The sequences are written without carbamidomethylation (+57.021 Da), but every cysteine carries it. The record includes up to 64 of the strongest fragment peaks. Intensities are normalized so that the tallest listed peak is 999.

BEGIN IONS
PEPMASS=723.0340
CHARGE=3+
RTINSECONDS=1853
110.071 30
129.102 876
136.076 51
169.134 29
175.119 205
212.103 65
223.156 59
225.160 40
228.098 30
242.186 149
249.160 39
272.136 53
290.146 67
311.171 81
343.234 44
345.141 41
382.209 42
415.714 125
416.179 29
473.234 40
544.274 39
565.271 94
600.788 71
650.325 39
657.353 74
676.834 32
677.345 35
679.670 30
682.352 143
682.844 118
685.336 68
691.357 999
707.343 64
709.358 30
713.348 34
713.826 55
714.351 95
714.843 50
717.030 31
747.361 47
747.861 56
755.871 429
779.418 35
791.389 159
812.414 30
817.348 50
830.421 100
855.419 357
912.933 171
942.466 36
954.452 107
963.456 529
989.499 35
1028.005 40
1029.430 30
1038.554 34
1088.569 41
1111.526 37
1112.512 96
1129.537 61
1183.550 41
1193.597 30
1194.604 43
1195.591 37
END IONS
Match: IKTDGAAPNVAPSDVGGGGGRN(deam)R [0.99]
PTMs: deamidation on N22
Precursor mass error: +1.1 ppm
Protein match: Contactin-1 (CNTN1, Q12860)
Residues: 699-721
Precursor neutral mass: 2166.080 Da
Order not fixed by the main ion series: G5-A6, P12-D14, V15-R21
Fragment annotation:
175.119,y1
212.103,internal-PN
225.160,b2-NH3
242.186,b2
272.136,y5-NH3 2+
290.146,y2
311.171,internal-PNV
343.234,b3
345.141,internal-TDGA
382.209,internal-APNV
415.714,y9 2+
565.271,y12 2+
600.788,y13 2+
650.325,y14 2+
657.353,b7
685.336,y22 3+
707.343,y15 2+
717.030,p-H2O 3+
747.361,y16-NH3 2+
747.861,y16-NH3 2+ isotope
755.871,y16 2+
791.389,y17 2+
830.421,y9
855.419,y19 2+
912.933,y20 2+
954.452,y21-H2O 2+
963.456,y21 2+
1038.554,b11
1111.526,y12-H2O
1112.512,y12-NH3
1129.537,y12
1183.550,y13-NH3

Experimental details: Derived from Homo sapiens. The sample: clinical group: histologically normal; time: adult; material: frontal cortex; extract: basic reversed-phase peptide fractionation; method: basic reversed-phase fractionation, LTQ Orbitrap Elite; fraction: 11. Digestion protease: trypsin. Fragmentation used: HCD.